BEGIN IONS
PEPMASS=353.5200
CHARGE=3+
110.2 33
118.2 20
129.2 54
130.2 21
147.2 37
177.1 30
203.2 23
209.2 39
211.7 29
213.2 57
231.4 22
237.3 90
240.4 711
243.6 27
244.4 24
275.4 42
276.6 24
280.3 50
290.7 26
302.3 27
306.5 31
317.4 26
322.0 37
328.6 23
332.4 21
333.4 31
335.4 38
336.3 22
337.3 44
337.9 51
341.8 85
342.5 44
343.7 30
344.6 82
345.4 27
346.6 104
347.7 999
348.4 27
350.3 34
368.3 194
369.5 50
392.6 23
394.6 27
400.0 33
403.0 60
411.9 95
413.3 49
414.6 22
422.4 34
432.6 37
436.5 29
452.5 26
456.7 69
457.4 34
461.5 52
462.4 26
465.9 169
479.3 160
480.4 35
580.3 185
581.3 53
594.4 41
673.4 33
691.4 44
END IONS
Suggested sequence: HVMPDGFKK, 0.99
Chemical formula: C48H75N13O12S
Monoisotopic mass: 1057.5379 Da
Backbone bonds with an ion: 6 of 8
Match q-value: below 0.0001
Observed mass: 1057.538 Da
Fragment ions: 147.2: y1+ | 422.4: y3+ | 479.3: y4+ | 240.4: y4++ | 594.4: y5+ | 691.4: y6+ | 346.6: y6++ | 411.9: y7++ | 237.3: b2+ | 368.3: b3+ | 580.3: b5+ | 209.2: a2+ | 347.7: prec-H2O+++ | 369.5: b3+ isotope | 480.4: y4+ isotope | 581.3: b5+ isotope

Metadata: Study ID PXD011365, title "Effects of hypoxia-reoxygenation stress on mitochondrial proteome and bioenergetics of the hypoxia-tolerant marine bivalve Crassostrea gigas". The biological source of the sample is Magallana gigas. The sample: material: gill mitochondria; extract: phosphoprotein-enriched mitochondrial proteins. Protease used: trypsin. Fragment m/z values are accurate only to about 0.5.